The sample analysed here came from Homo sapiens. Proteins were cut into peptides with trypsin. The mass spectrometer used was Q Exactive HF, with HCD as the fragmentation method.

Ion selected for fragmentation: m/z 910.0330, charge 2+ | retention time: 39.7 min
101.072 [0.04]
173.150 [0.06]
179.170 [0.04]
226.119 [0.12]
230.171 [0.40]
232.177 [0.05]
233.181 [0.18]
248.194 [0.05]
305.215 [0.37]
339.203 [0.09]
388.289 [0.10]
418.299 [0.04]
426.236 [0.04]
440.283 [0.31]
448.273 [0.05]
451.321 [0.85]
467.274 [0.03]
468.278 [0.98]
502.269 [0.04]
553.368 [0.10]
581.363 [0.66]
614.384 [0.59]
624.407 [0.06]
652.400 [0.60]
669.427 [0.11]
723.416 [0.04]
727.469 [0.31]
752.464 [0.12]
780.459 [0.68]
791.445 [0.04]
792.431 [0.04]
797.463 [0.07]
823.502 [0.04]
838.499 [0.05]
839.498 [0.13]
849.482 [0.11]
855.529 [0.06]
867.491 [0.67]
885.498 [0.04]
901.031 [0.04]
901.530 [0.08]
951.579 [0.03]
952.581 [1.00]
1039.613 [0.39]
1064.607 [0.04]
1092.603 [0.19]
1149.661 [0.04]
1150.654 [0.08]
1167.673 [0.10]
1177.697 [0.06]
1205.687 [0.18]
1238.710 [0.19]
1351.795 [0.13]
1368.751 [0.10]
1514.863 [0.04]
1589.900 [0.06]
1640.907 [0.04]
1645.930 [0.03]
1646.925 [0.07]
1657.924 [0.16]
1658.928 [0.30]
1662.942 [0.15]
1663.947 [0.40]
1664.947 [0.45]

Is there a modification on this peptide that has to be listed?
Yes. Modification list: a TMTpro tag on the N-terminus and a TMTpro tag on K10.

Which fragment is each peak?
{"imm Q": 101.072, "internal-PQ": 226.119, "intact tag": 305.215, "internal-PQL": 339.203, "internal-SPQL": 426.236, "a1": 440.283, "y1": 451.321, "b1": 468.278, "internal-PQLY": 502.269, "a2": 553.368, "b2": 581.363, "y2": 614.384, "a3": 624.407, "b3": 652.400, "y3": 727.469, "a4": 752.464, "b4": 780.459, "y4-NH3": 838.499, "a5": 839.498, "b5-H2O": 849.482, "y4": 855.529, "b5": 867.491, "parent-H2O²⁺": 901.031, "parent-NH3²⁺": 901.530, "y5": 952.581, "y6": 1039.613, "a7": 1064.607, "b7": 1092.603, "y7-H2O": 1149.661, "y7-NH3": 1150.654, "y7": 1167.673, "a8": 1177.697, "b8": 1205.687, "y8": 1238.710, "y9": 1351.795, "b9": 1368.751}

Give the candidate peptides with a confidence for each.
[TMTpro]-YLAQSPQLYK[TMTpro] (prob. 99%)

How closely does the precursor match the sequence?
The error is -1.2 ppm relative to the theoretical m/z of 910.0341.